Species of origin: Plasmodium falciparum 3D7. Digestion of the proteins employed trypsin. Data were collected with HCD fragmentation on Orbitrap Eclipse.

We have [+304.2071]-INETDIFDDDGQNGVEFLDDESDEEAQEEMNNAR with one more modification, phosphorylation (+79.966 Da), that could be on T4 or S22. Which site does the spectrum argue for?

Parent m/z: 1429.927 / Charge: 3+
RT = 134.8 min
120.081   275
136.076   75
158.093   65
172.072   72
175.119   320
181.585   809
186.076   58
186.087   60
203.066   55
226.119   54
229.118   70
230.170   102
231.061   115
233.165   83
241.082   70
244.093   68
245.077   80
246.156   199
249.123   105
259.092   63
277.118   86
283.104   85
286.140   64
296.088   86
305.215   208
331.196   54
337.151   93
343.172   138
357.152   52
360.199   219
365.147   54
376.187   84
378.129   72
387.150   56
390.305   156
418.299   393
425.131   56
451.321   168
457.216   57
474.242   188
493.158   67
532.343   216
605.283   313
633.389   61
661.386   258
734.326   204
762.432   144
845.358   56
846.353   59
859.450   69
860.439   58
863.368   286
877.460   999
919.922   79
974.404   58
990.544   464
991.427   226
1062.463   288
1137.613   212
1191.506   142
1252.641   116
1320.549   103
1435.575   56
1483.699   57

The modification sits at S22, so the peptide is [+304.2071]-INETDIFDDDGQNGVEFLDDES[+79.9663]DEEAQEEMNNAR. With the modification on S22 there is a fit to b5 at 877.460, b6 at 990.544 and b7 at 1137.613; with it on T4 there is not.

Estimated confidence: very strong
Peak labels: 175.119: y1, 246.156: y2, 360.199: y3, 474.242: y4, 605.283: y5, 734.326: y6, 863.368: y7, 991.427: y8, 1062.463: y9, 1191.506: y10, 1320.549: y11, 1435.575: y12, 418.299: b1, 532.343: b2, 661.386: b3, 762.432: b4, 877.460: b5, 990.544: b6, 1137.613: b7, 1252.641: b8, 158.093: y1-NH3, 343.172: y3-NH3, 457.216: y4-NH3, 845.358: y7-H2O, 974.404: y8-NH3, 859.450: b5-H2O, 860.439: b5-NH3, 390.305: a1, 633.389: a3, 172.072: internal NG, 186.087: internal GQ, 203.066: internal DD-CO, 229.118: internal DI, 231.061: internal DD, 241.082: internal EE-H2O, 244.093: internal NE, 245.077: internal DE, 249.123: internal EF-CO, 259.092: internal EE, 277.118: internal EF, 286.140: internal GVE, 357.152: internal GQNG, 376.187: internal DIF, 378.129: internal FDD, 387.150: internal QEE, 493.158: internal FDDD, 120.081: imm(F), 305.215: cleaved tag